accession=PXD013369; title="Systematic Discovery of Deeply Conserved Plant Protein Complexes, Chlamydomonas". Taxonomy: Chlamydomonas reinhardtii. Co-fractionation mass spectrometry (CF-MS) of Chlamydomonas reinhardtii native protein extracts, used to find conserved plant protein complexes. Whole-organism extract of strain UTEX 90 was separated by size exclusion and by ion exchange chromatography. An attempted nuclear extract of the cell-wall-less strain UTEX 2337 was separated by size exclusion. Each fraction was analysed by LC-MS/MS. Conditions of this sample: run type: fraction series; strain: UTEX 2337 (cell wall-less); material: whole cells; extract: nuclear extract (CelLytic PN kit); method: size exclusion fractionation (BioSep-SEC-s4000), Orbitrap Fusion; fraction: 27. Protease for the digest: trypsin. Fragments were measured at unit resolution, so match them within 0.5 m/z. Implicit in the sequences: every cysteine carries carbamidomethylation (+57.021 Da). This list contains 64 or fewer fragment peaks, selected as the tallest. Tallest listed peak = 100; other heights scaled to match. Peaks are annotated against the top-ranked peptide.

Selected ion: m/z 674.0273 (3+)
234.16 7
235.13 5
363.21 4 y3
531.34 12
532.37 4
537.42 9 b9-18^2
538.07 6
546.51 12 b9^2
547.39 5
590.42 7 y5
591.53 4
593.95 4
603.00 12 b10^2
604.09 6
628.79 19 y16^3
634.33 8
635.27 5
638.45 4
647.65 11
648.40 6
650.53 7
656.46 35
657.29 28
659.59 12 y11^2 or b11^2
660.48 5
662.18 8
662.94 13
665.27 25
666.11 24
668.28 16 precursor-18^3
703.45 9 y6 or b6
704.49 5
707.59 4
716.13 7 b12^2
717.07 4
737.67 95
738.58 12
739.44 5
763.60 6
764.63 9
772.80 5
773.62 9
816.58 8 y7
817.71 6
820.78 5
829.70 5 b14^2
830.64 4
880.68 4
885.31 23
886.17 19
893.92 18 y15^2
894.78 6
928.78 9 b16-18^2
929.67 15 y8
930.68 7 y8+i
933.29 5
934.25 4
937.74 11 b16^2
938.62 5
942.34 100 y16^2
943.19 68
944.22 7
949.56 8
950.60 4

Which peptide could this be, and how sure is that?
HPNRPTCLDIILNITDK - 0.99

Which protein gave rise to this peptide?
acetyl-CoA carboxytransferase (CHLRE_12g519100v5, A8J646), residues 133 to 149.

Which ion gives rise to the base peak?
The ion at m/z 942.34 is y16^2, corresponding to the last 16 residues (PNRPTCLDIILNITDK), charge 2+.